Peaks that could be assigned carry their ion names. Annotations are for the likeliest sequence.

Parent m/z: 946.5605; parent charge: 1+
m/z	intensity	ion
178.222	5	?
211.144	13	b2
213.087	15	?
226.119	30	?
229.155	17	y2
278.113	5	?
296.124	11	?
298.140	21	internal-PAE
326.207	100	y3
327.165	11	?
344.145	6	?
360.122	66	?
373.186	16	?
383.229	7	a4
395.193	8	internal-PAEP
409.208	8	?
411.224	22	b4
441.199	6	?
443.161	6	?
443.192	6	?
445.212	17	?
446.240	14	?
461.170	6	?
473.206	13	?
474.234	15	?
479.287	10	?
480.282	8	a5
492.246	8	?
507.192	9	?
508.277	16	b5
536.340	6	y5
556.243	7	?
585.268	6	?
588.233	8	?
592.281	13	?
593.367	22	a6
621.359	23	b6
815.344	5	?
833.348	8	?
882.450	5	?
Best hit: LPAEPLPPL
Chance of being right: 0.99
Other contenders: none close
Molecular formula: C46H75N9O12 | Matched intensity: 44% | Cleavages seen: 5 of 8 | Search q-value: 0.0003 | Source protein: Exocyst complex component 3-like protein 4 (EXOC3L4, Q17RC7) | Species: Homo sapiens | Precursor neutral mass: 945.553 Da | Order not fixed by the main ion series: L1-P2, A3-E4, P8-L9

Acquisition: Taxonomy: Homo sapiens. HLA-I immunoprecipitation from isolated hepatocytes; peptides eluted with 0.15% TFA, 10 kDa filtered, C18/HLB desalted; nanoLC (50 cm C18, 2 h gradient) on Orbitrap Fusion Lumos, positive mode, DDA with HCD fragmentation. Conditions of this sample: extract: HLA-I bound peptides (immunoprecipitation). Digestion enzyme: none used. Instrument used: Orbitrap Fusion Lumos. Fragmentation used: HCD.